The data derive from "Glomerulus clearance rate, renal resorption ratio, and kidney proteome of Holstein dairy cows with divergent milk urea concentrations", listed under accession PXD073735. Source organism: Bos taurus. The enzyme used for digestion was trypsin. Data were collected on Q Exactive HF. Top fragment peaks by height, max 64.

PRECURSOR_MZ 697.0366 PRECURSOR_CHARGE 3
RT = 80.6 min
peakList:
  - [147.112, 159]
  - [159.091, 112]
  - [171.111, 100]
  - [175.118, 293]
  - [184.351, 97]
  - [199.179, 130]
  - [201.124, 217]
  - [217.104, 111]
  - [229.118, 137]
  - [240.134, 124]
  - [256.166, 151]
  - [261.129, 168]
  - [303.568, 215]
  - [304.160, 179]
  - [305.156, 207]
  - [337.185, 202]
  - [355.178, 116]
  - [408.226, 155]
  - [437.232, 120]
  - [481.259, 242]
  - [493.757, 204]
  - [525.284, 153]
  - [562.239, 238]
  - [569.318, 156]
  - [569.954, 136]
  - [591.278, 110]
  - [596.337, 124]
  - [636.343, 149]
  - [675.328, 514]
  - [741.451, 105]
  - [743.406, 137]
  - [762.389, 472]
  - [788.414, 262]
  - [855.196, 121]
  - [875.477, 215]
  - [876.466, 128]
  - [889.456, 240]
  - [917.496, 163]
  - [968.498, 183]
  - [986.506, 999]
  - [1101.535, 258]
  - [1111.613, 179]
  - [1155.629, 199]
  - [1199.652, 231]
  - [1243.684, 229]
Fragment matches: imm. W 159.09, y1 175.12, internal LD-CO 201.12, y3^2+ 217.10, internal LD 229.12, b3 240.13, y2 304.16, b4 337.19, b5 408.23, y8^2+ 493.76, y4 562.24, internal PAPAWL 636.34, y5 675.33, b8 762.39, y6 788.41, b9 875.48, y7 889.46, y8-H2O 968.50, y8 986.51, y9 1101.54
Sequences that fit: {"APAPAPAWLLDPTLLEEER": "99%"}
PTMs: none | Calculated monoisotopic mass: 2088.0892 Da | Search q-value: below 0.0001 | Residues the ladder does not order: A1-A3, P6-W8